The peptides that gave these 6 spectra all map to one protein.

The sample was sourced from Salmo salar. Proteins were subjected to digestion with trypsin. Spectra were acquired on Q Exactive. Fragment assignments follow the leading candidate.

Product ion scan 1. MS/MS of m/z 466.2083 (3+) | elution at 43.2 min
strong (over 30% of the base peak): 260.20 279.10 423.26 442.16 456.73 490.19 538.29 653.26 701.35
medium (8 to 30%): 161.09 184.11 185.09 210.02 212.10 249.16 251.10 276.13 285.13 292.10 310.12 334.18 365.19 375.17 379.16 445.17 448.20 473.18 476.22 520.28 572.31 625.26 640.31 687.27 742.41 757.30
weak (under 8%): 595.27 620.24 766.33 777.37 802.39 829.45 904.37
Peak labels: 640.31 [y5], 310.12 [b3], 292.10 [b3-H2O], 473.18 [b4], 379.16 [b6^2+], 365.19 [y3], 476.22 [y4-NH3], 757.30 [b6], 620.24 [b5], 904.37 [b7], 777.37 [y6]
Candidate: GN[Deamidated]HYFHFQSMK - 0.95

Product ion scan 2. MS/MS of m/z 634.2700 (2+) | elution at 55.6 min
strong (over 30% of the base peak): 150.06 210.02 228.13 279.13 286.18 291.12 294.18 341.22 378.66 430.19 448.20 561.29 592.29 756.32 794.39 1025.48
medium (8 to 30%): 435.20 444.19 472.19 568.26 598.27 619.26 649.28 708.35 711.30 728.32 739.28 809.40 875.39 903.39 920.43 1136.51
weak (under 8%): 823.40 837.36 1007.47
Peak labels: 448.20 [int HYF], 291.12 [b3-H2O], 378.66 [b6^2+], 150.06 [y1], 756.32 [b6], 472.19 [b4], 619.26 [b5], 903.39 [b7], 649.28 [y5], 739.28 [b6-NH3], 728.32 [a6]
Candidate: GNHYFHFQSM - 0.99

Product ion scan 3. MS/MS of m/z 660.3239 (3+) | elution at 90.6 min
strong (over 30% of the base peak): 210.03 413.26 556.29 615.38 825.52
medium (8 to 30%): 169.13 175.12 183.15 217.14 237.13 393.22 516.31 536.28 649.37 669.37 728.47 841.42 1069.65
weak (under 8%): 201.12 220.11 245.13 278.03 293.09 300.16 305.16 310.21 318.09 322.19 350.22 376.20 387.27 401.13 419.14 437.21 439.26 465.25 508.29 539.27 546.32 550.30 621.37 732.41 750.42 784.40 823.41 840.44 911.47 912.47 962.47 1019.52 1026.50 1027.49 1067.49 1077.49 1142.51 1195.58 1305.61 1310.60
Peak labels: 556.29 [y4], 841.42 [y7], 649.37 [b6], 536.28 [b5], 669.37 [y5], 175.12 [y1], 237.13 [b2], 393.22 [y3], 784.40 [y6], 350.22 [b3], 305.16 [y2-NH3], 318.09 [int SDD], 732.41 [b7-H2O], 419.14 [int TSDD], 912.47 [y8], 621.37 [a6], 322.19 [y2], 750.42 [b7], 437.21 [int HLDA], 300.16 [int LDA], 1027.49 [y9], 508.29 [a5], 376.20 [y3-NH3], 539.27 [y4-NH3], 1310.60 [b13], 1142.51 [y10]
Candidate: VHLDAITSDDAGN[Deamidated]IYAFR - 0.99

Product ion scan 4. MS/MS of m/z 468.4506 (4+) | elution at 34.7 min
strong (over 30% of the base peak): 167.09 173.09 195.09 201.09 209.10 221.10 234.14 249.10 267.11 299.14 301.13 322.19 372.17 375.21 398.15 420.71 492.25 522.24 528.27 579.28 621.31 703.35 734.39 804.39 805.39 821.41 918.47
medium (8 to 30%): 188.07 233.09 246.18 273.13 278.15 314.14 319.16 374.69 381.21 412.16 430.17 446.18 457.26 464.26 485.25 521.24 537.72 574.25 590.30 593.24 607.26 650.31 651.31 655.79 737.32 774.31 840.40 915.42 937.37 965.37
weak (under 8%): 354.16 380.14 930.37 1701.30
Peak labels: 234.14 [y2], 492.25 [y4-NH3], 398.15 [b3], 703.35 [y6], 420.71 [y7^2+], 233.09 [a2], 381.21 [y3], 574.25 [y9^2+], 840.40 [y7], 655.79 [y10^2+], 737.32 [y11^2+], 380.14 [b3-H2O]
Candidate: MEHYYC[Carbamidomethyl]FHGHQFSK - 0.99

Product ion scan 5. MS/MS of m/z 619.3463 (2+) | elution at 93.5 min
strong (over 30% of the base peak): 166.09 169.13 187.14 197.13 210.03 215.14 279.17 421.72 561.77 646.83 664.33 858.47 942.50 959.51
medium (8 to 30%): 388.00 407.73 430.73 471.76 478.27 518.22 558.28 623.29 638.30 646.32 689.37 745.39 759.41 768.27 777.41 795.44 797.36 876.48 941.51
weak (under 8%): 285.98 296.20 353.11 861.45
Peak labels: 197.13 [b2], 166.09 [y1], 169.13 [a2], 959.51 [b9], 279.17 [y2], 942.50 [y8], 858.47 [b8], 941.51 [b9-H2O], 296.20 [b3]
Candidate: VPVKEGTFTLF - 0.99

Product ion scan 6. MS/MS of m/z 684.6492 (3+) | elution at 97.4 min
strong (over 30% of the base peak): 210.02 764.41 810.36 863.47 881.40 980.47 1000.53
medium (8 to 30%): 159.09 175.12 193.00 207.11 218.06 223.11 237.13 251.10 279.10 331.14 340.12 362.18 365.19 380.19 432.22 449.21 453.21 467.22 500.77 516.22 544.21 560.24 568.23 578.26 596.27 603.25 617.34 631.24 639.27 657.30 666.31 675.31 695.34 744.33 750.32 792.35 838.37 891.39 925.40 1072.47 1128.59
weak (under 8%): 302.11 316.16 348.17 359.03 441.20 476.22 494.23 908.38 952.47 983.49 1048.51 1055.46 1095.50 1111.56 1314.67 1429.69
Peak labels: 881.40 [b8], 810.36 [b7], 980.47 [b9], 925.40 [y7], 380.19 [b3], 251.10 [int SY], 792.35 [b7-H2O], 838.37 [y6], 578.26 [b5-H2O], 657.30 [y5-H2O], 596.27 [b5], 432.22 [y3], 695.34 [b6], 1072.47 [y8], 675.31 [y5], 223.11 [int SY-CO], 362.18 [b3-H2O], 544.21 [int YENH], 365.19 [int NHL], 449.21 [b4-H2O], 453.21 [int HSEV], 467.22 [b4], 908.38 [y7-NH3], 494.23 [int ENHL], 952.47 [a9], 441.20 [b8^2+], 1055.46 [y8-NH3]
Candidate: ELHSEVDAVFSYENHLY - 0.99

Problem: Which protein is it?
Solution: Hemopexin (hpxa, A0A1S3PQV6).

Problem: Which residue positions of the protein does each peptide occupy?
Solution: MEHYYCFHGHQFSK (208-221), VHLDAITSDDAGNIYAFR (262-279), ELHSEVDAVFSYENHLY (304-320), VPVKEGTFTLF (387-397), GNHYFHFQSM (415-424), GNHYFHFQSMK (415-425).

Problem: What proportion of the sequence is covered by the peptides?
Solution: That is 71 of 448 residues, so 16%.